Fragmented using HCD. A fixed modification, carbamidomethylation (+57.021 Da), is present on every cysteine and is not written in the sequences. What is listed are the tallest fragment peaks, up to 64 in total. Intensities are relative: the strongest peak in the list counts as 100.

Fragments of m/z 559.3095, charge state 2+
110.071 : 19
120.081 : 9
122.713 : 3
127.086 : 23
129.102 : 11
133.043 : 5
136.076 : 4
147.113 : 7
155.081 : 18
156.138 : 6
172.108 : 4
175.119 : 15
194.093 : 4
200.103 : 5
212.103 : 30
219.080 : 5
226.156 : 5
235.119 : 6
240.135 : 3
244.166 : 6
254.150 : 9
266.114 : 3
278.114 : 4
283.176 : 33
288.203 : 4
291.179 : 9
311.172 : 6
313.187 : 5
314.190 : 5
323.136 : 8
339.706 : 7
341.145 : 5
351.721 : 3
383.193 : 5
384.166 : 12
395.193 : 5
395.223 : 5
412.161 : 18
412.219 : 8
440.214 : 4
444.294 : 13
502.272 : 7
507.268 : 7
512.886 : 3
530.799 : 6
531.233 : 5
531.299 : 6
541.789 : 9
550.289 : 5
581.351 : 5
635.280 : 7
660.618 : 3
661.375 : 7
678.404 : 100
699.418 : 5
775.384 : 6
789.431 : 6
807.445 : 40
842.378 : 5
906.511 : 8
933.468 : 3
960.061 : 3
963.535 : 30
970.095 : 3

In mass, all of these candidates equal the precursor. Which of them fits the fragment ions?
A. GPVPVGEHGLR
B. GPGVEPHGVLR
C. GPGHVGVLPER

B, that is, GPGVEPHGVLR. Ion matches (b and y): 6 for A, 15 for B and 6 for C.

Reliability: 99%
Peak identities: immonium H (110.071), a(2) (127.086), b(2) (155.081), y(1) (175.119), b(3)-H2O (194.093), b(3) (212.103), int PH (235.119), int PGV (254.150), a(4) (283.176), y(2) (288.203), y(5)++ (291.179), b(4) (311.172), y(6)++ (339.706), int PGVE (383.193), y(7)-H2O++ (395.223), a(5) (412.219), b(5) (440.214), y(4) (444.294), y(10)++ (530.799), y(10)++ iso1 (531.299), y(5) (581.351), y(6)-NH3 (661.375), y(6) (678.404), y(7)-H2O (789.431), y(7) (807.445), y(8) (906.511), y(9) (963.535)